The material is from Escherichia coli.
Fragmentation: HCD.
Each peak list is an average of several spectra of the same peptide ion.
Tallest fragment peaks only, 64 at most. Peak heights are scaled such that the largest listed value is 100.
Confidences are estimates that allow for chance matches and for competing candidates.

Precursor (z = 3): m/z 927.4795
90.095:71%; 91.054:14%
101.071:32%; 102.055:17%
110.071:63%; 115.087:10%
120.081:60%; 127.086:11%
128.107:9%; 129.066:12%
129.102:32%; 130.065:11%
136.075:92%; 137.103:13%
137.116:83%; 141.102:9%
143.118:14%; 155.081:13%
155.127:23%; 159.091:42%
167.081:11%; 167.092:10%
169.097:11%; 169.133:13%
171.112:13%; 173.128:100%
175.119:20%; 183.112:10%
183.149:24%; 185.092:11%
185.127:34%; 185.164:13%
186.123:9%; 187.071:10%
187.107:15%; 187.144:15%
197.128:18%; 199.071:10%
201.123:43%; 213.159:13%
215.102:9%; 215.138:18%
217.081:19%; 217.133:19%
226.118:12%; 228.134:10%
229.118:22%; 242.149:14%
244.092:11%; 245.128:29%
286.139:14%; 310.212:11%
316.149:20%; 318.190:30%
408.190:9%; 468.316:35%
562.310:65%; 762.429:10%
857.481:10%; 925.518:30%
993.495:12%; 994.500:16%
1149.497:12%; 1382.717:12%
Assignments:
a2 173.128
imm. Y 136.075
imm. F 120.081
b2 201.123
imm. Q 101.071
b3 316.149
imm. E 102.055
int GID 286.139
y2-NH3²⁺ 155.081
b12 1382.717
b2-H2O 183.112
int PFY 408.190
First choice: SIDEQEDKPLKVE[Oxidation]GIDVVSLPFYK[Oxidation], tentative, 60%